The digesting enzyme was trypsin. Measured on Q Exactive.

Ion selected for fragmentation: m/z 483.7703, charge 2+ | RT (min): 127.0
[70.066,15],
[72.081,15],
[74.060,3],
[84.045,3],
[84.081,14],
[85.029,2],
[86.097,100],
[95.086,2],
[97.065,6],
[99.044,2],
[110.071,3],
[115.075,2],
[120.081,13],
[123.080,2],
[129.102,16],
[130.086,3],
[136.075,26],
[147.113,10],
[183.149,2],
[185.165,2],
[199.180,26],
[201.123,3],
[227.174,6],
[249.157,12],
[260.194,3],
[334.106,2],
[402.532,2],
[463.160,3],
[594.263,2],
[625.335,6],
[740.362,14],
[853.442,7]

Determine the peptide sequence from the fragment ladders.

Charge 2+ and m/z 483.7703 put the neutral mass of the precursor at 965.526 Da.

y series (read from the C-terminus; start 19.018, water plus a proton):
y1 147.113: +128.095 = K
y2 260.194: +113.081 = L/I
y? 625.335: +365.141 = an unresolved gap
y? 740.362: +115.027 = D
y? 853.442: +113.080 = L/I
Subtract the last y ion from the whole peptide (MH+): 113.09 = L/I

These singly charged ions give only part of the sequence: LLD<gap 365.141>LK. L is written for L/I.

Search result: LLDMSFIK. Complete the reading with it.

365.141 Da is MSF, whose residues add up to 365.141.
The whole peptide comes to 965.526 Da, against 965.526 measured.

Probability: 0.99
Peaks accounted for: 86.10 L/I immonium, 199.18 a2+, 129.10 y1-H2O+, 740.36 y6+, 84.08 K-NH3 immonium, 120.08 F immonium, 147.11 y1+, 853.44 y7+, 227.17 b2+, 625.34 y5+, 130.09 y1-NH3+, 260.19 y2+, 334.11 int. DMS